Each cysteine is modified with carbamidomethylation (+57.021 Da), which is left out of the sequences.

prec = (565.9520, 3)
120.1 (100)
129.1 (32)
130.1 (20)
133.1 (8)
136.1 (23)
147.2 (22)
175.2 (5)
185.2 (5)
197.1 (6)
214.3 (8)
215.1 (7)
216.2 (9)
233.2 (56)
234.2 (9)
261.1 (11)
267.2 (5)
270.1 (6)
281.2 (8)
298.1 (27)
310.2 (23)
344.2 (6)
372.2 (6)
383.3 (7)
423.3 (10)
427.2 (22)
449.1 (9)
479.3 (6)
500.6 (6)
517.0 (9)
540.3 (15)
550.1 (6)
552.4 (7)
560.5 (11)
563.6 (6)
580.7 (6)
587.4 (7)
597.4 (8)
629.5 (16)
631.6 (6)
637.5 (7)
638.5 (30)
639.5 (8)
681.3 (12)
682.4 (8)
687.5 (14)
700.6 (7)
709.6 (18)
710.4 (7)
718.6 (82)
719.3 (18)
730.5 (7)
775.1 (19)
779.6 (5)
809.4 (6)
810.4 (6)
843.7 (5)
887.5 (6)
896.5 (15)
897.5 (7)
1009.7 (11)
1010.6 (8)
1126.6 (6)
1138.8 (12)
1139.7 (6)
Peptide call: FICHEISKEELYK, 0.99
Calculated monoisotopic mass: 1694.8338 Da | Intensity explained: 65% | Backbone bonds with an ion: 12 of 12 | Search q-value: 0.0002 | Protein match: Threonine synthase (thrC, P57289) | Position in protein: 62-74 | Observed mass: 1694.834 Da
Annotation:
120.1 (100) imm. F
129.1 (32) y1-H2O
130.1 (20) unknown
133.1 (8) unknown
136.1 (23) imm. Y
147.2 (22) y1
175.2 (5) unknown
185.2 (5) unknown
197.1 (6) unknown
214.3 (8) unknown
215.1 (7) unknown
216.2 (9) unknown
233.2 (56) a2
234.2 (9) unknown
261.1 (11) b2
267.2 (5) unknown
270.1 (6) unknown
281.2 (8) unknown
298.1 (27) unknown
310.2 (23) y2
344.2 (6) b5 2+
372.2 (6) unknown
383.3 (7) unknown
423.3 (10) y3
427.2 (22) unknown
449.1 (9) y7 2+
479.3 (6) unknown
500.6 (6) unknown
517.0 (9) y12 3+
540.3 (15) b4-H2O
550.1 (6) unknown
552.4 (7) y4
560.5 (11) unknown
563.6 (6) unknown
580.7 (6) unknown
587.4 (7) unknown
597.4 (8) unknown
629.5 (16) unknown
631.6 (6) unknown
637.5 (7) b10 2+
638.5 (30) y10 2+
639.5 (8) unknown
681.3 (12) y5
682.4 (8) unknown
687.5 (14) b5
700.6 (7) unknown
709.6 (18) y11-H2O 2+
710.4 (7) unknown
718.6 (82) y11 2+
719.3 (18) unknown
730.5 (7) unknown
775.1 (19) y12 2+
779.6 (5) unknown
809.4 (6) y6
810.4 (6) unknown
843.7 (5) unknown
887.5 (6) b7
896.5 (15) y7
897.5 (7) y7 isotope
1009.7 (11) y8
1010.6 (8) y8 isotope
1126.6 (6) b9-H2O
1138.8 (12) y9
1139.7 (6) y9 isotope

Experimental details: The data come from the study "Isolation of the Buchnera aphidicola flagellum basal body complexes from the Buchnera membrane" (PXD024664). In terms of species, the sample is from Buchnera aphidicola str. APS (Acyrthosiphon pisum). Buchnera cells isolated from pea aphids, lysed (lysozyme, EDTA, Triton, DNase), pH 10, 5000g spins, 30,000g pellet in TET buffer; SDS-PAGE bands excised; C18 nanoLC-MS/MS on Orbitrap Fusion, HCD; SEQUEST/Proteome Discoverer. Experimental condition: strain: APS (symbiont of Acyrthosiphon pisum); material: Buchnera cells isolated from pea aphids; host: Acyrthosiphon pisum line LSR1, 4th instar. Cleaved with trypsin. These spectra were measured on Orbitrap Fusion. MS2 resolution: low (0.5 m/z tolerance).